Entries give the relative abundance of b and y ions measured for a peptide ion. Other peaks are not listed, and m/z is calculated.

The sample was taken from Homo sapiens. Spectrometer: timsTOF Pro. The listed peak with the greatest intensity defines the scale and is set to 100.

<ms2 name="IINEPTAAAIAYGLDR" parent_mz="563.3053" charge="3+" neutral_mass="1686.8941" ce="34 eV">
<msms>
<p MZ="227.18" i="100" assignment="b2"/>
<p MZ="341.22" i="68" assignment="b3"/>
<p MZ="403.23" i="47" assignment="y3"/>
<p MZ="460.25" i="77" assignment="y4"/>
<p MZ="470.26" i="46" assignment="b4"/>
<p MZ="623.31" i="61" assignment="y5"/>
<p MZ="668.36" i="43" assignment="b6"/>
<p MZ="694.35" i="69" assignment="y6"/>
<p MZ="739.40" i="25" assignment="b7"/>
<p MZ="807.44" i="70" assignment="y7"/>
<p MZ="810.44" i="7" assignment="b8"/>
<p MZ="878.47" i="65" assignment="y8"/>
<p MZ="881.47" i="24" assignment="b9"/>
<p MZ="1020.55" i="39" assignment="y10"/>
<p MZ="1121.59" i="32" assignment="y11"/>
<p MZ="1218.65" i="27" assignment="y12"/>
</msms>
</ms2>

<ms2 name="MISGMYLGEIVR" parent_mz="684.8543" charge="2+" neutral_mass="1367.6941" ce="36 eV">
<msms>
<p MZ="245.13" i="99" assignment="b2"/>
<p MZ="387.27" i="100" assignment="y3"/>
<p MZ="573.34" i="60" assignment="y5"/>
<p MZ="686.42" i="49" assignment="y6"/>
<p MZ="849.48" i="57" assignment="y7"/>
<p MZ="980.52" i="26" assignment="y8"/>
<p MZ="1037.54" i="78" assignment="y9"/>
<p MZ="1124.58" i="14" assignment="y10"/>
</msms>
</ms2>

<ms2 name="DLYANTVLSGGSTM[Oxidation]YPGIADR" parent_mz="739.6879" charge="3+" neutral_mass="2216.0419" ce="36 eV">
<msms>
<p MZ="229.12" i="7" assignment="b2"/>
<p MZ="290.15" i="8" assignment="y2"/>
<p MZ="314.67" i="15" assignment="y6 2+"/>
<p MZ="361.18" i="7" assignment="y3"/>
<p MZ="392.18" i="15" assignment="b3"/>
<p MZ="396.21" i="3" assignment="y7 2+"/>
<p MZ="463.22" i="9" assignment="b4"/>
<p MZ="474.27" i="5" assignment="y4"/>
<p MZ="531.29" i="12" assignment="y5"/>
<p MZ="577.26" i="8" assignment="b5"/>
<p MZ="620.78" i="9" assignment="y12 2+"/>
<p MZ="628.34" i="100" assignment="y6"/>
<p MZ="664.30" i="11" assignment="y13 2+"/>
<p MZ="678.31" i="16" assignment="b6"/>
<p MZ="720.84" i="12" assignment="y14 2+"/>
<p MZ="770.38" i="5" assignment="y15 2+"/>
<p MZ="777.38" i="10" assignment="b7"/>
<p MZ="791.40" i="27" assignment="y7"/>
<p MZ="877.92" i="7" assignment="y17 2+"/>
<p MZ="890.46" i="7" assignment="b8"/>
<p MZ="977.49" i="4" assignment="b9"/>
<p MZ="1034.52" i="5" assignment="b10"/>
<p MZ="1091.54" i="6" assignment="b11"/>
<p MZ="1126.52" i="3" assignment="y10"/>
<p MZ="1178.57" i="5" assignment="b12"/>
<p MZ="1183.54" i="2" assignment="y11"/>
<p MZ="1240.56" i="1" assignment="y12"/>
<p MZ="1327.59" i="5" assignment="y13"/>
</msms>
</ms2>

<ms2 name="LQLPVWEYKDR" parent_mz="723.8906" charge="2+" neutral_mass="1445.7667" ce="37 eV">
<msms>
<p MZ="355.23" i="42" assignment="b3"/>
<p MZ="418.24" i="35" assignment="y3"/>
<p MZ="710.35" i="40" assignment="y5"/>
<p MZ="737.43" i="46" assignment="b6"/>
<p MZ="866.48" i="24" assignment="b7"/>
<p MZ="896.43" i="68" assignment="y6"/>
<p MZ="995.49" i="42" assignment="y7"/>
<p MZ="1092.55" i="100" assignment="y8"/>
<p MZ="1205.63" i="65" assignment="y9"/>
</msms>
</ms2>

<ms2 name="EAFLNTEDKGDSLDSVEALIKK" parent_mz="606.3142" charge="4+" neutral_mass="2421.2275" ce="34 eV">
<msms>
<p MZ="275.21" i="51" assignment="y2"/>
<p MZ="444.28" i="58" assignment="y8 2+"/>
<p MZ="501.80" i="100" assignment="y9 2+"/>
<p MZ="572.41" i="51" assignment="y5"/>
<p MZ="676.33" i="88" assignment="b6"/>
<p MZ="701.46" i="65" assignment="y6"/>
<p MZ="861.40" i="35" assignment="b16 2+"/>
<p MZ="873.96" i="71" assignment="y16 2+"/>
<p MZ="887.56" i="38" assignment="y8"/>
<p MZ="924.48" i="43" assignment="y17 2+"/>
<p MZ="981.50" i="58" assignment="y18 2+"/>
<p MZ="1002.58" i="40" assignment="y9"/>
</msms>
</ms2>

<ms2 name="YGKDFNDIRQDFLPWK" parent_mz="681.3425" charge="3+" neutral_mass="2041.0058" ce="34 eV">
<msms>
<p MZ="272.17" i="36" assignment="y4 2+"/>
<p MZ="333.19" i="39" assignment="y2"/>
<p MZ="349.19" i="32" assignment="b3"/>
<p MZ="430.24" i="42" assignment="y3"/>
<p MZ="464.21" i="34" assignment="b4"/>
<p MZ="601.84" i="100" assignment="y9 2+"/>
<p MZ="611.28" i="36" assignment="b5"/>
<p MZ="676.82" i="4" assignment="b11 2+"/>
<p MZ="725.33" i="9" assignment="b6"/>
<p MZ="750.35" i="60" assignment="b12 2+"/>
<p MZ="789.91" i="55" assignment="y12 2+"/>
<p MZ="806.89" i="33" assignment="b13 2+"/>
<p MZ="840.35" i="4" assignment="b7"/>
<p MZ="847.42" i="45" assignment="y13 2+"/>
<p MZ="911.47" i="40" assignment="y14 2+"/>
<p MZ="939.98" i="30" assignment="y15 2+"/>
<p MZ="948.46" i="51" assignment="b15 2+"/>
<p MZ="953.44" i="32" assignment="b8"/>
</msms>
</ms2>

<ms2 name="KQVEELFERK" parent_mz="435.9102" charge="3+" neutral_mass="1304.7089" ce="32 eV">
<msms>
<p MZ="432.26" i="54" assignment="y3"/>
<p MZ="485.27" i="33" assignment="b4"/>
<p MZ="579.32" i="100" assignment="y4"/>
<p MZ="589.31" i="35" assignment="y9 2+"/>
<p MZ="614.31" i="13" assignment="b5"/>
<p MZ="692.41" i="51" assignment="y5"/>
<p MZ="821.45" i="65" assignment="y6"/>
<p MZ="950.49" i="27" assignment="y7"/>
</msms>
</ms2>

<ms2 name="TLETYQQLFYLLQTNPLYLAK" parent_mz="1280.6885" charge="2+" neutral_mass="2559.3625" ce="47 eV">
<msms>
<p MZ="331.23" i="100" assignment="y3"/>
<p MZ="494.30" i="34" assignment="y4"/>
<p MZ="608.29" i="78" assignment="b5"/>
<p MZ="704.43" i="56" assignment="y6"/>
<p MZ="736.35" i="66" assignment="b6"/>
<p MZ="818.48" i="45" assignment="y7"/>
<p MZ="919.52" i="56" assignment="y8"/>
<p MZ="977.49" i="54" assignment="b8"/>
<p MZ="1047.58" i="40" assignment="y9"/>
<p MZ="1124.56" i="72" assignment="b9"/>
<p MZ="1160.67" i="25" assignment="y10"/>
<p MZ="1273.75" i="71" assignment="y11"/>
<p MZ="1287.63" i="60" assignment="b10"/>
<p MZ="1436.81" i="94" assignment="y12"/>
</msms>
</ms2>

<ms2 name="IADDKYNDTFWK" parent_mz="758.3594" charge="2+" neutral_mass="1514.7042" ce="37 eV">
<msms>
<p MZ="333.19" i="100" assignment="y2"/>
<p MZ="581.31" i="60" assignment="y4"/>
<p MZ="706.34" i="44" assignment="b6"/>
<p MZ="973.44" i="60" assignment="y7"/>
<p MZ="1036.46" i="93" assignment="b9"/>
<p MZ="1183.53" i="56" assignment="b10"/>
<p MZ="1369.61" i="46" assignment="b11"/>
</msms>
</ms2>

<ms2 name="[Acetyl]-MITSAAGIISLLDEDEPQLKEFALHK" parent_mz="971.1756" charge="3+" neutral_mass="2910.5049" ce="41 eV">
<msms>
<p MZ="546.26" i="11" assignment="b5"/>
<p MZ="617.30" i="83" assignment="b6"/>
<p MZ="674.32" i="66" assignment="b7"/>
<p MZ="744.40" i="86" assignment="y6"/>
<p MZ="1006.52" i="57" assignment="y17 2+"/>
<p MZ="1063.06" i="63" assignment="y18 2+"/>
<p MZ="1148.12" i="100" assignment="y20 2+"/>
<p MZ="1183.63" i="87" assignment="y21 2+"/>
</msms>
</ms2>

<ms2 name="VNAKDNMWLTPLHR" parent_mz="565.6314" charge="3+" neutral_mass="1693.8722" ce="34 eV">
<msms>
<p MZ="387.18" i="48" assignment="b7 2+"/>
<p MZ="522.31" i="48" assignment="y4"/>
<p MZ="528.28" i="54" assignment="b5"/>
<p MZ="623.36" i="100" assignment="y5"/>
<p MZ="642.32" i="68" assignment="b6"/>
<p MZ="736.45" i="45" assignment="y6"/>
<p MZ="773.36" i="28" assignment="b7"/>
<p MZ="922.53" i="25" assignment="y7"/>
</msms>
</ms2>

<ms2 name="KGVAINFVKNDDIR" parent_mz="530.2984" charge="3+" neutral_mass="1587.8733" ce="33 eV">
<msms>
<p MZ="288.20" i="95" assignment="y2"/>
<p MZ="356.23" i="67" assignment="b4"/>
<p MZ="403.23" i="78" assignment="y3"/>
<p MZ="469.31" i="29" assignment="b5"/>
<p MZ="503.77" i="99" assignment="y8 2+"/>
<p MZ="560.79" i="100" assignment="y9 2+"/>
<p MZ="583.36" i="7" assignment="b6"/>
<p MZ="632.30" i="54" assignment="y5"/>
<p MZ="652.85" i="6" assignment="y11 2+"/>
<p MZ="730.42" i="32" assignment="b7"/>
<p MZ="760.39" i="40" assignment="y6"/>
<p MZ="829.49" i="45" assignment="b8"/>
<p MZ="859.46" i="77" assignment="y7"/>
</msms>
</ms2>

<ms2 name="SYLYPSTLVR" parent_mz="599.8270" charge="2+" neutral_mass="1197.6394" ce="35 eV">
<msms>
<p MZ="251.10" i="34" assignment="b2"/>
<p MZ="364.19" i="39" assignment="b3"/>
<p MZ="488.32" i="26" assignment="y4"/>
<p MZ="575.35" i="28" assignment="y5"/>
<p MZ="672.40" i="81" assignment="y6"/>
<p MZ="835.47" i="100" assignment="y7"/>
<p MZ="948.55" i="39" assignment="y8"/>
</msms>
</ms2>